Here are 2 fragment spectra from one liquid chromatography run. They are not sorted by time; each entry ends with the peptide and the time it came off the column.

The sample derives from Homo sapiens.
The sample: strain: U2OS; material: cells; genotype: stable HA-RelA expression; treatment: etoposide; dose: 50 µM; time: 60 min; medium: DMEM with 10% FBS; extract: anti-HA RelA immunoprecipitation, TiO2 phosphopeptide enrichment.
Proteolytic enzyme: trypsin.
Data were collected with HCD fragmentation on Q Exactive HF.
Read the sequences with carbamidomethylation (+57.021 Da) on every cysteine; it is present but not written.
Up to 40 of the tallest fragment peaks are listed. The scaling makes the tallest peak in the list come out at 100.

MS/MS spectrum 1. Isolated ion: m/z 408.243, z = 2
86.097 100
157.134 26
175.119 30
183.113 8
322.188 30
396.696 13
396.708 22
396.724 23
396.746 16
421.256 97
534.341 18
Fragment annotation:
ion	m/z
y1 +R	175.119
y2 +F	322.188
y3 +V	421.256
y4 +I	534.341
a2	183.113
L/I immonium	86.097
Peptide candidates: {"[-17.0265]-QVAIVFR": "99%"}
Elution time: 43.8 minutes

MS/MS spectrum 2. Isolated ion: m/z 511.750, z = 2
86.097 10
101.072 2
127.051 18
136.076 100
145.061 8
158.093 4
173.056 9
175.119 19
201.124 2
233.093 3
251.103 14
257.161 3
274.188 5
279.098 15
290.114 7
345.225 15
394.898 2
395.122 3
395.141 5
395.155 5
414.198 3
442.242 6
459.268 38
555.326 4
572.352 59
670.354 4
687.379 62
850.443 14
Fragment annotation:
ion	m/z
y1 +R	175.119
y2 +V	274.188
y3 +A	345.225
y4 +N	459.268
y5 +L	572.352
y6 +D	687.379
y7 +Y	850.443
b2 +GD	173.056
y1-NH3	158.093
y2-NH3	257.161
y4-NH3	442.242
y5-NH3	555.326
y6-NH3	670.354
a2	145.061
int DY-CO	251.103
int DY	279.098
int DLNA	414.198
L/I immonium	86.097
Y immonium	136.076
Peptide candidates: {"GDYDLNAVR": "99%"}
Elution time: 27.6 minutes